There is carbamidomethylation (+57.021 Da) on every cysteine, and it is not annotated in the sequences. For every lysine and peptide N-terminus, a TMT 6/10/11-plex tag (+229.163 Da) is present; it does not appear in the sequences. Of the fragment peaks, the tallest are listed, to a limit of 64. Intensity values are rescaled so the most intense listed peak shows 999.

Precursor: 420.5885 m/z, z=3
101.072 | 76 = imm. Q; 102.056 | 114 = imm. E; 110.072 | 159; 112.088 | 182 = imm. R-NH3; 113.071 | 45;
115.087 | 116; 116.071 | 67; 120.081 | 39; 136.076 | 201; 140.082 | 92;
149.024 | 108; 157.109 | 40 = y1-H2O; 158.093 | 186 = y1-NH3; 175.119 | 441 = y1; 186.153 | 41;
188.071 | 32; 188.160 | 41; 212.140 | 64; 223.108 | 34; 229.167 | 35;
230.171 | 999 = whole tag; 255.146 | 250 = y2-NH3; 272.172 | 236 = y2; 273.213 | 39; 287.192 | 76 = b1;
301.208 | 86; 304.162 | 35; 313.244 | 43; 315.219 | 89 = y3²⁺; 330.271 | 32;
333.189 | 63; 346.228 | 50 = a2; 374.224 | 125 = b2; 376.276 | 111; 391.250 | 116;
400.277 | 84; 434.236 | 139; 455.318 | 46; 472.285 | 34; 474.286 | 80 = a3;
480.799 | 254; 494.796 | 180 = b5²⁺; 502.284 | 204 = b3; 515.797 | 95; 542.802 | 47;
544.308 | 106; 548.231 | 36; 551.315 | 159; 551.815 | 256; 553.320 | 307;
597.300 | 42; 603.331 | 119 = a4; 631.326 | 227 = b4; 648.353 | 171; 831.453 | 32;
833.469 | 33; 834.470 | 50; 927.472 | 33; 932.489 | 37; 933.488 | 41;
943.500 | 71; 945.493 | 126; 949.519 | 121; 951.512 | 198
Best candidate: GSQEKPR (99%)
Modifications: only the fixed ones
Monoisotopic mass: 1258.7399 Da
Error: +3.0 ppm
Matched intensity: 47%
Cleavages seen: 6 of 6
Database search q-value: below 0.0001
From protein: Junctional sarcoplasmic reticulum protein 1 (Jsrp1, Q3MI48)
Protein's organism: Mus musculus

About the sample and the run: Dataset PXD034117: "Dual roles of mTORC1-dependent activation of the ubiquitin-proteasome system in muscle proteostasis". The origin of the sample is Mus musculus. Conditions of this sample: material: skeletal muscle. Proteins were cut into peptides with trypsin. The data come from Q Exactive HF.